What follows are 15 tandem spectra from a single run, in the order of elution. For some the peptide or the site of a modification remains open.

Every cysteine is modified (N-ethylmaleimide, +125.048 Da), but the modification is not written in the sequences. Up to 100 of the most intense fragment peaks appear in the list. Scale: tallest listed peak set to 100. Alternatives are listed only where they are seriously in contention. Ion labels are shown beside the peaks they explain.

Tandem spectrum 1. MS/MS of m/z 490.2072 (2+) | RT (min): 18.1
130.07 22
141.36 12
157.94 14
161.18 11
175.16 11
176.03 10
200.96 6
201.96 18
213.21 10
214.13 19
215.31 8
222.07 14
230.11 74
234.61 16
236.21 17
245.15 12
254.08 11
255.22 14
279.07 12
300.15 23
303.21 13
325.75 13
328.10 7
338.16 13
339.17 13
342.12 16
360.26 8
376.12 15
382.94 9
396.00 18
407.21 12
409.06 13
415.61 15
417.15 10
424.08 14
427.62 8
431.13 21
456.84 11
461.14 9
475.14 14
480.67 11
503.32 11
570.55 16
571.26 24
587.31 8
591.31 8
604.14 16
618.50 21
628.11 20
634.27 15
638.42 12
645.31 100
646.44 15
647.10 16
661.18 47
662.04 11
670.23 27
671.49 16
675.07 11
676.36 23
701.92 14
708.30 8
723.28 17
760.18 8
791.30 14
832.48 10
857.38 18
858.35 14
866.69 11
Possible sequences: none found

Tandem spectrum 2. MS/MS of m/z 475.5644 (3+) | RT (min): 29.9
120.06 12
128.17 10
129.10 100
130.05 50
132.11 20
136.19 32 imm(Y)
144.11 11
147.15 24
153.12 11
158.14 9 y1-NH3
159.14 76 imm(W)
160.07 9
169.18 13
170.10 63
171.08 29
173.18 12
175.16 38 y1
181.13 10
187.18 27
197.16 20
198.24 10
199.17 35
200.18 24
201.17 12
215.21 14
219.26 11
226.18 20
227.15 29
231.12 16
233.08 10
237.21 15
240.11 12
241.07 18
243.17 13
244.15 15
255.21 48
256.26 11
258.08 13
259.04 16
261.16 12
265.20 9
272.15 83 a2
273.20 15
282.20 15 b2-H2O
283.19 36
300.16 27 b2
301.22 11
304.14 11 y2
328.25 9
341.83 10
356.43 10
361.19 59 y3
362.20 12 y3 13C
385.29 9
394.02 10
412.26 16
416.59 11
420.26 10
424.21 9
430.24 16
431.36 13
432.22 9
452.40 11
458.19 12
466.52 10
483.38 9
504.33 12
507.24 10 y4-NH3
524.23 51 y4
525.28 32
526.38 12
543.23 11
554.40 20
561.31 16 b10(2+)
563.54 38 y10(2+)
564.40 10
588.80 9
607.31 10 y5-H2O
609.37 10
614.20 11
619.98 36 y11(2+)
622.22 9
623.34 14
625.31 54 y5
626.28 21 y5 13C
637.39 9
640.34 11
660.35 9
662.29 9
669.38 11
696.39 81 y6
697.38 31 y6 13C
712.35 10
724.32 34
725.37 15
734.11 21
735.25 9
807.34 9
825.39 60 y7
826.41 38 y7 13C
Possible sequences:
* WIGDKEATYGER (prob. 0.99)

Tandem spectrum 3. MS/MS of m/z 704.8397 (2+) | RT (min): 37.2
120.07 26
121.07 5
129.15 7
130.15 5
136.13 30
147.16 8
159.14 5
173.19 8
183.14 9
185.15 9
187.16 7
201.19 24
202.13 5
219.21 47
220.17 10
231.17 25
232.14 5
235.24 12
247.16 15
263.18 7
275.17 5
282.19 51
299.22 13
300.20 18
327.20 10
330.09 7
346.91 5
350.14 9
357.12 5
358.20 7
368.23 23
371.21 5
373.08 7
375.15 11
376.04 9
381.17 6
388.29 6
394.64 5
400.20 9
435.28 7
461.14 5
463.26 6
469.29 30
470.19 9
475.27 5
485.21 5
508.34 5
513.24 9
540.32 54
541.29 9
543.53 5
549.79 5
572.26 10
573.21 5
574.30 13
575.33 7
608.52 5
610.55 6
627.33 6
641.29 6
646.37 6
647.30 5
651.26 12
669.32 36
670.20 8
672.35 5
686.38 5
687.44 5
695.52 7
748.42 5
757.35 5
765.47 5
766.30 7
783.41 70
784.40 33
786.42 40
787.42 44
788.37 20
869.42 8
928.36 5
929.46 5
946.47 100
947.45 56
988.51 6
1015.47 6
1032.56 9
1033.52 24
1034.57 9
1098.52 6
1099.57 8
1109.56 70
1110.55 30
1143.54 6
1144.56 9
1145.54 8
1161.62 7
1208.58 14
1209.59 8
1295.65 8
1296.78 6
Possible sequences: not identified

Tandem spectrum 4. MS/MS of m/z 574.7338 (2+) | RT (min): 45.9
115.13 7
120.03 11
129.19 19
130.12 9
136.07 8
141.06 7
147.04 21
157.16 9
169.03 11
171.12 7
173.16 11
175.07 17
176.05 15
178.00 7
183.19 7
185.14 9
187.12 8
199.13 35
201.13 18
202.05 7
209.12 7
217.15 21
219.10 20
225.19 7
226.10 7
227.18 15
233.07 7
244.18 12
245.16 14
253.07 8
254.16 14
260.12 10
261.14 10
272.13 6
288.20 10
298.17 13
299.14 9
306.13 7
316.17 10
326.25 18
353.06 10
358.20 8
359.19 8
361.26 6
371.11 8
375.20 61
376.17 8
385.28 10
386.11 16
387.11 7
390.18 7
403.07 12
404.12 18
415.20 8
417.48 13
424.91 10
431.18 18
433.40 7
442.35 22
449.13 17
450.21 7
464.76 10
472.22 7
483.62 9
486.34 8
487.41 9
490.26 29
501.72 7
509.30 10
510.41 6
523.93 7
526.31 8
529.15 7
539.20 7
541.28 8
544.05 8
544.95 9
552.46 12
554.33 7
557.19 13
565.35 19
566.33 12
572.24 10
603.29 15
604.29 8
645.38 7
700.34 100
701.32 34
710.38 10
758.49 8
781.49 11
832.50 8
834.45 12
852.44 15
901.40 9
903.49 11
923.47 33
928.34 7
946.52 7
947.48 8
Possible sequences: unassigned

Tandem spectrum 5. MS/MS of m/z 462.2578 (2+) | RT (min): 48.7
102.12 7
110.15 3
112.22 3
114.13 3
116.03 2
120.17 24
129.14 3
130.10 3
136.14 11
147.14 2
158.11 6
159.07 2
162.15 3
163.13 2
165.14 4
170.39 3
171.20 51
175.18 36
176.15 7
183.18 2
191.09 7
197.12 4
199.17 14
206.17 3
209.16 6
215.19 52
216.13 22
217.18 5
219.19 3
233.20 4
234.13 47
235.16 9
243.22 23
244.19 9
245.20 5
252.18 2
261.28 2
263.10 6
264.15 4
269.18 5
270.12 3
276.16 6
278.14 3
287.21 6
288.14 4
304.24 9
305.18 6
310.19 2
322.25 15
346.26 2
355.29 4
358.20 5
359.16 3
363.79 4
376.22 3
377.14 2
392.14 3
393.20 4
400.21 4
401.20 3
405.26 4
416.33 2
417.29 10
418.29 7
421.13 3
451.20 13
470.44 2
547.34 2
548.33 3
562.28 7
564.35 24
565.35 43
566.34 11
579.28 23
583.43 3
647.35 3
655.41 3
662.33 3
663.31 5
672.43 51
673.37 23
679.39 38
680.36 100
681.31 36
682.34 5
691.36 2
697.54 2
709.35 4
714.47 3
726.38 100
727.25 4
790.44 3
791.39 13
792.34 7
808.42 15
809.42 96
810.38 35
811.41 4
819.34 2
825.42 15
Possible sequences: no reliable match

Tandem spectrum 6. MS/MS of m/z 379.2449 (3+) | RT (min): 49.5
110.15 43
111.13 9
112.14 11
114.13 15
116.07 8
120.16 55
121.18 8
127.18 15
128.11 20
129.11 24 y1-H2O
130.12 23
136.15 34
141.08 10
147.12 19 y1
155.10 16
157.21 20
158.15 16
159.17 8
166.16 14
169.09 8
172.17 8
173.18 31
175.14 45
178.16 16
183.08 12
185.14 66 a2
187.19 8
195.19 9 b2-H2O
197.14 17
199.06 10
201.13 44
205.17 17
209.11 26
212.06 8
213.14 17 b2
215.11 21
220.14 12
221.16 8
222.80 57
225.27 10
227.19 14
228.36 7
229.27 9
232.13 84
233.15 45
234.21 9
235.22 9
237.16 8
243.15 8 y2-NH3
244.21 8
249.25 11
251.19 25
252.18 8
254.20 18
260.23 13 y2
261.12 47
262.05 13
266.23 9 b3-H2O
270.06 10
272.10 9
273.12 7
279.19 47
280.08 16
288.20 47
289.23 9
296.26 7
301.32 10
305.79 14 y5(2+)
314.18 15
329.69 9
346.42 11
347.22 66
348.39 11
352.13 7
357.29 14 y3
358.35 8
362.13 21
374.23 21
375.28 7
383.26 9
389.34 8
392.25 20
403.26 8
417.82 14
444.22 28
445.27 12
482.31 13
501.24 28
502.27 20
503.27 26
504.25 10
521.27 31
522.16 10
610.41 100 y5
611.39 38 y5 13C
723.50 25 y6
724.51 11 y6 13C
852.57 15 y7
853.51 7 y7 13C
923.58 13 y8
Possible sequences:
* VLAEIPRPLK (prob. 0.80)
* anything else (prob. 0.20)

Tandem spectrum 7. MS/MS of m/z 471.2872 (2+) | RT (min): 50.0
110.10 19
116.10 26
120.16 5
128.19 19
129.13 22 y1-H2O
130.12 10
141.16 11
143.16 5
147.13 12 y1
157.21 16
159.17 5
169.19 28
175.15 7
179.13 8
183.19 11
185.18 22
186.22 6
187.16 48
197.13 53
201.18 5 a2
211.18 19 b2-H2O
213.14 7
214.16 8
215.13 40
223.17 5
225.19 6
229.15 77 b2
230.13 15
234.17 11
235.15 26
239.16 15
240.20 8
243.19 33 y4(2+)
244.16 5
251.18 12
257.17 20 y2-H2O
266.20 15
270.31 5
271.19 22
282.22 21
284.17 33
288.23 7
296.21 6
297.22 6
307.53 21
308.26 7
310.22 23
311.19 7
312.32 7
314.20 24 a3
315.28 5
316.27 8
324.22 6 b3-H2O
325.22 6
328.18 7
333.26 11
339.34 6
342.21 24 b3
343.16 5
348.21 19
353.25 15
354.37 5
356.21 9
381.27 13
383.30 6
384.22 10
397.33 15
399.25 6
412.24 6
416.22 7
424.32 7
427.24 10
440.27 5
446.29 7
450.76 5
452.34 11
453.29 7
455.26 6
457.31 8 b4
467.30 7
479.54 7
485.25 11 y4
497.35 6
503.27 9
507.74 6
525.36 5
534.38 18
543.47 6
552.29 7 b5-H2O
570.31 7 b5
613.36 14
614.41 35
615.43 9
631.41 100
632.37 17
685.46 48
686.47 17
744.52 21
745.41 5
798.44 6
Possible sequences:
* DIIDIPKK (prob. 0.50)
* anything else (prob. 0.50)

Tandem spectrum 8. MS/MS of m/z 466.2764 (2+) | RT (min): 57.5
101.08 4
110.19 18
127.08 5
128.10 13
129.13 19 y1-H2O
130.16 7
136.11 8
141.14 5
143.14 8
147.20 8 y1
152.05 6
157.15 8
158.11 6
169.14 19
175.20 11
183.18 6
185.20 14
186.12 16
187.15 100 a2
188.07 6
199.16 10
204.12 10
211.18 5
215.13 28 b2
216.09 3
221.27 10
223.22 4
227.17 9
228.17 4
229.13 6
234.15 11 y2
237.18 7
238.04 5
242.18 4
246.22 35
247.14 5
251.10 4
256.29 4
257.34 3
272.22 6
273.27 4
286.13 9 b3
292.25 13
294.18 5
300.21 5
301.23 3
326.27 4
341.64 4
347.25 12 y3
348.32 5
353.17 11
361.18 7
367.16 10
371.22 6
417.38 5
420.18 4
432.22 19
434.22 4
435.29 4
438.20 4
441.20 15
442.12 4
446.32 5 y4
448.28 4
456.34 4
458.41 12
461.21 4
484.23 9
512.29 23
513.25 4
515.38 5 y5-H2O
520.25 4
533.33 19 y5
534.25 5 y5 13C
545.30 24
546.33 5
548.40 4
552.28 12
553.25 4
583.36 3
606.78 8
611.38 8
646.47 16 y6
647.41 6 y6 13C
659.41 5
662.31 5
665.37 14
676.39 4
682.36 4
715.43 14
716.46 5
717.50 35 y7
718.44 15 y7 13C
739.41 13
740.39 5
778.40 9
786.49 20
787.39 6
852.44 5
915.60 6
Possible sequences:
* DVALSVLSK (prob. 0.95)

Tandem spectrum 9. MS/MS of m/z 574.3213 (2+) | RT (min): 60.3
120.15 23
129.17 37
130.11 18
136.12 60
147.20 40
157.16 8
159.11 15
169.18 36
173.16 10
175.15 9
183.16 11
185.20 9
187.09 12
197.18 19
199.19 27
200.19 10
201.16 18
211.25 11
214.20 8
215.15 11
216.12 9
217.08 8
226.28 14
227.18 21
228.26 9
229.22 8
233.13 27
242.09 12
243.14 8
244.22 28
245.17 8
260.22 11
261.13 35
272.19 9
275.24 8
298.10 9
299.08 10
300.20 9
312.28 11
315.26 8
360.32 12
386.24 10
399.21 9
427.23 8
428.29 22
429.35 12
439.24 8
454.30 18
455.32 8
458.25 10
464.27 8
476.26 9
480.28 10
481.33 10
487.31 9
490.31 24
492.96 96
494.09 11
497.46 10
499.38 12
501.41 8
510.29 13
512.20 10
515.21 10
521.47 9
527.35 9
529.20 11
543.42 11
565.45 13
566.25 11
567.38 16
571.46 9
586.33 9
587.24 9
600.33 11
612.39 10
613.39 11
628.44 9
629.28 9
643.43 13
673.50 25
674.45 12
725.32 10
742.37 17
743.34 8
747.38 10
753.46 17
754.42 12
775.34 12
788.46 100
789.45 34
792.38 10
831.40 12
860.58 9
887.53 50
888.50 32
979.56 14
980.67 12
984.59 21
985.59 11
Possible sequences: unknown

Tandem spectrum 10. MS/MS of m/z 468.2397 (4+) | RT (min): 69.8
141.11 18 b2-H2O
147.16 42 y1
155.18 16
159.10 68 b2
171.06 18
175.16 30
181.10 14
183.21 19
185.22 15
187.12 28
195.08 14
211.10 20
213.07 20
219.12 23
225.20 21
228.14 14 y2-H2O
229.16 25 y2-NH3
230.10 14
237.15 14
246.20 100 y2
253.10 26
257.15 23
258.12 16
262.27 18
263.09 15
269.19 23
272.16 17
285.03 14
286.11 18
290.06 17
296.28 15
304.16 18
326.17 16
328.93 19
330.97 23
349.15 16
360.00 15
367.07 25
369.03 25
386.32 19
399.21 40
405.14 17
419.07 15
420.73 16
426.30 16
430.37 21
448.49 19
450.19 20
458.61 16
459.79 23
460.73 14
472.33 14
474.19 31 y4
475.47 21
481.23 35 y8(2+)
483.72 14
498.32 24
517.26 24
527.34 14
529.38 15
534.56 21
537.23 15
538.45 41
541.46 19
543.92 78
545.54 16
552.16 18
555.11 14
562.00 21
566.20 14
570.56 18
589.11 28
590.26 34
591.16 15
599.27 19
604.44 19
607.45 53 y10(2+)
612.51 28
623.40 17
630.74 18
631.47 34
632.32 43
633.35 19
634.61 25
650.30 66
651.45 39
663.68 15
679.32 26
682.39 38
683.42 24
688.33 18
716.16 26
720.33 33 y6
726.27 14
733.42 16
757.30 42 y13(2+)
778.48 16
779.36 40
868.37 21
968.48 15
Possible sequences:
* GTQAGEIHDLKDMLDVK (prob. 0.95)

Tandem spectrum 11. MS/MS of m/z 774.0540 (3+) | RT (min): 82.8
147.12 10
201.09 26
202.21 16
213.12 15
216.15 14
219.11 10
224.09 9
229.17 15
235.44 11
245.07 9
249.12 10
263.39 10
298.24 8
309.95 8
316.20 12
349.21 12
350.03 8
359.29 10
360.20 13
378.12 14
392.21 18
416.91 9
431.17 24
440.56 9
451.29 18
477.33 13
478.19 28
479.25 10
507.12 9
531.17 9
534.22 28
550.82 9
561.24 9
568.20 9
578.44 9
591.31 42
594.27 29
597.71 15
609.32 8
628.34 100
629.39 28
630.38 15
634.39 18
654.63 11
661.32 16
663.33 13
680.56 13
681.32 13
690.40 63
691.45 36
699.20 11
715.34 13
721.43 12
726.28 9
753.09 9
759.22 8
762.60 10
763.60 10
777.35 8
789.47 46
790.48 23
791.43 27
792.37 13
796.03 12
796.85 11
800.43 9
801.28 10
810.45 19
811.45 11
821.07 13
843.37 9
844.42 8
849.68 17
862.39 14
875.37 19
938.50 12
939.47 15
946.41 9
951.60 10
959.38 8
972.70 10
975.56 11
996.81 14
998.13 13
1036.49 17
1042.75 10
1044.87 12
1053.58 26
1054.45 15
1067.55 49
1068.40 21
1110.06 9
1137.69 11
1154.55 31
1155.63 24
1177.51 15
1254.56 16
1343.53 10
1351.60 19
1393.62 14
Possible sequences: no peptide assigned

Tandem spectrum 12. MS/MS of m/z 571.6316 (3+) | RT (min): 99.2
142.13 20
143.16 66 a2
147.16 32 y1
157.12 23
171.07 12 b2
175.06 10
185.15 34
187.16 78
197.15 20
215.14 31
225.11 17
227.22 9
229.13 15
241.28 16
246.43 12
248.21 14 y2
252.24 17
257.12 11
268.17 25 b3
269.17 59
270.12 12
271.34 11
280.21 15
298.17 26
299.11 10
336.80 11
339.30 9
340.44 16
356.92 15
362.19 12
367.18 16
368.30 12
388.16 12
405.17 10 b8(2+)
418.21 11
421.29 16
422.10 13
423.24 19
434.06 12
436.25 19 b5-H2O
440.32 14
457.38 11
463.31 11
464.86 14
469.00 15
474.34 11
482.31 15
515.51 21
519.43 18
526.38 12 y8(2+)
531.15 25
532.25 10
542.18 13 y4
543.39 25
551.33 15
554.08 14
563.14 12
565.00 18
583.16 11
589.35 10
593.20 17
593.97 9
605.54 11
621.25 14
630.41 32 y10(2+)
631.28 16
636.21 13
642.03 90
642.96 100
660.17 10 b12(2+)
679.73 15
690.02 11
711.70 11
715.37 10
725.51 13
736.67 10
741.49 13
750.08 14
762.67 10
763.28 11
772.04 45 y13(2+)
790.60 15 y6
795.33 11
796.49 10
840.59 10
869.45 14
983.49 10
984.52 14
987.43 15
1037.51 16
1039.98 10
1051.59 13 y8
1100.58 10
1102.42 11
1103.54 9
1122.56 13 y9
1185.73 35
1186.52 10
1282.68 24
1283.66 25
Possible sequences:
* GLPSVHAFNTFFFTK (prob. 0.95)

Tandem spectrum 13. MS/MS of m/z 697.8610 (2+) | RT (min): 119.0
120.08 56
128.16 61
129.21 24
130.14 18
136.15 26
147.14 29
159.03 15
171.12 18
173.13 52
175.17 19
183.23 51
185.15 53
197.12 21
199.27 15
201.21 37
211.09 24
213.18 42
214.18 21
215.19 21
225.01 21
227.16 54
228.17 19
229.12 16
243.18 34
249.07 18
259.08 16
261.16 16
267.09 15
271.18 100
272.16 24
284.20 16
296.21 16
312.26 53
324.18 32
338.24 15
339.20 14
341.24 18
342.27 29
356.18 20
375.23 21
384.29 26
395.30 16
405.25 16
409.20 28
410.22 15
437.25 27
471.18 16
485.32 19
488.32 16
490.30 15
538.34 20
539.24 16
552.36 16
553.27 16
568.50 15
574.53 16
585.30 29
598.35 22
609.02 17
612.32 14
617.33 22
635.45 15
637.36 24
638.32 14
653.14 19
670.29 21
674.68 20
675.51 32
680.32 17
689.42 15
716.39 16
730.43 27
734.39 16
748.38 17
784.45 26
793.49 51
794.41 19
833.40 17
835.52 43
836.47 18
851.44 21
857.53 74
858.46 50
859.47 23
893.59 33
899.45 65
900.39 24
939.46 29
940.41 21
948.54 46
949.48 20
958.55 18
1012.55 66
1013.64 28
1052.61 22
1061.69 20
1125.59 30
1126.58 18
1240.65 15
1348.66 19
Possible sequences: no reliable match

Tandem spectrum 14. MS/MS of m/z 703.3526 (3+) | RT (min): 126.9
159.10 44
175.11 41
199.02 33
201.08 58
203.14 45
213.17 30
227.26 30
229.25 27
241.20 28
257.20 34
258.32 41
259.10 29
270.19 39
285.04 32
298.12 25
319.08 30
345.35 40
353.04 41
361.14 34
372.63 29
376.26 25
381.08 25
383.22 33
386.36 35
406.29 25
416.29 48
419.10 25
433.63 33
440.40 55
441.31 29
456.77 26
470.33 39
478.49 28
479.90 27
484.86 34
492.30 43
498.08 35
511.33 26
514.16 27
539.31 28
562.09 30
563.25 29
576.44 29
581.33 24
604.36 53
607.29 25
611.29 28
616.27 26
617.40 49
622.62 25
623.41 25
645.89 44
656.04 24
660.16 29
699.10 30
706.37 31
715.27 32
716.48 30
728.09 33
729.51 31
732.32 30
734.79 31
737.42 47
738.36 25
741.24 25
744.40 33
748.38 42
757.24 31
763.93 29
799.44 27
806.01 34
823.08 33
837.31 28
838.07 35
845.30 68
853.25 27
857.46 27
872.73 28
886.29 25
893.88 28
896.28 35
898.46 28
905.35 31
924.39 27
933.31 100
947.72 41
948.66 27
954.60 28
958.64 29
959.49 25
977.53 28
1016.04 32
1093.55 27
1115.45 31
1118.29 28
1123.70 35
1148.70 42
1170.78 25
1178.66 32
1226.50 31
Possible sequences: unassigned

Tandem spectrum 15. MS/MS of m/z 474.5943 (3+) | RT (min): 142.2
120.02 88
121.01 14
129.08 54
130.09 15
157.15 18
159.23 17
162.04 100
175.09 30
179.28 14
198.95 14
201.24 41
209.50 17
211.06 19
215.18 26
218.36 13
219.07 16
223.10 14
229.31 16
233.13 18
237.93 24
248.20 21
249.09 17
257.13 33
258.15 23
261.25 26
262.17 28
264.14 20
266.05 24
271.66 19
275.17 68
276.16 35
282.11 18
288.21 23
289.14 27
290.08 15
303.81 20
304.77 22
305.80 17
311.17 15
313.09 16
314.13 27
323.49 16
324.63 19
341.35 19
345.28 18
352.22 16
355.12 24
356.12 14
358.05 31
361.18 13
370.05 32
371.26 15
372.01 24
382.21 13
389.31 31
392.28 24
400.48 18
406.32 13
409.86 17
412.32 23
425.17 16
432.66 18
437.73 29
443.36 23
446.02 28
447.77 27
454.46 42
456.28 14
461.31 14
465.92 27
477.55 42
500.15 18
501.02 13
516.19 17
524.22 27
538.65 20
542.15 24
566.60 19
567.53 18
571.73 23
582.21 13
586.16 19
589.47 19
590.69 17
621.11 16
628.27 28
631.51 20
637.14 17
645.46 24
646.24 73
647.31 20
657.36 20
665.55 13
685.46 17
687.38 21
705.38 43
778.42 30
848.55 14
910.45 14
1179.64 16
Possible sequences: none found

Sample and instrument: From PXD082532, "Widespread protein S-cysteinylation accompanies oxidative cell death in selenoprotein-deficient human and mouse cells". Species listed for the study: Homo sapiens and Mus musculus. Sample conditions: extract: in-gel tryptic digest. Protease: trypsin. Instrument: Orbitrap Fusion Lumos (fragmentation by HCD). Fragment masses are of low resolution, good to about 0.5 m/z.